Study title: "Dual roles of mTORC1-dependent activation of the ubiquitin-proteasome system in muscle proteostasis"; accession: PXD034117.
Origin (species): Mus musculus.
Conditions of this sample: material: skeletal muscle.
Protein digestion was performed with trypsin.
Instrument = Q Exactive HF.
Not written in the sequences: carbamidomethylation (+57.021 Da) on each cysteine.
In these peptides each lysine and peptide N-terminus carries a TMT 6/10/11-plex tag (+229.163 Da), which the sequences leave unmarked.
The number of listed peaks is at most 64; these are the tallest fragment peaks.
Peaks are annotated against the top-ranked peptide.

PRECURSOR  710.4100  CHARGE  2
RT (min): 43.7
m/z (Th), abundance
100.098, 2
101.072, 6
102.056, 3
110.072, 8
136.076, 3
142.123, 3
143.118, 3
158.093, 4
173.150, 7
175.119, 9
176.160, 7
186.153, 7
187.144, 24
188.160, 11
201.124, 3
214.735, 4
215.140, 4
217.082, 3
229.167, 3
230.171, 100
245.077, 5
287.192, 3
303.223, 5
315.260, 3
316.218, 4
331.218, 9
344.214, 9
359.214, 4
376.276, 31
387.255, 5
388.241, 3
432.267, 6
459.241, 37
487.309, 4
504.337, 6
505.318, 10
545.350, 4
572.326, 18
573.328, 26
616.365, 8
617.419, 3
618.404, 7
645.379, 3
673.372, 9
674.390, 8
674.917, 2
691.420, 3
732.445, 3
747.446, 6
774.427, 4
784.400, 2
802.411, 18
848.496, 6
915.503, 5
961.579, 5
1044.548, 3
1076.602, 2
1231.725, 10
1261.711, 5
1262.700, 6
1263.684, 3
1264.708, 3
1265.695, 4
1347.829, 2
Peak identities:
* 102.06 = immonium E
* 230.17 = intact tag
* 316.22 = a1
* 344.21 = b1
* 376.28 = y1
* 459.24 = b2
* 487.31 = y2-18
* 505.32 = y2
* 572.33 = b3
* 618.40 = y3
* 645.38 = a4
* 673.37 = b4
* 747.45 = y4
* 784.40 = b5-18
* 802.41 = b5
* 848.50 = y5
* 915.50 = b6
* 961.58 = y6
* 1044.55 = b7
* 1076.60 = y7
Top candidate: NDLTEIEK
Est. probability: 0.99
PTMs: only the fixed ones
Chemical formula: C56[13C]8H108N12[15N]2O21
Share of listed intensity explained: 53%
Bonds covered: 7 of 7
Precursor neutral mass: 1418.805 Da
Residues whose order the peaks leave open: none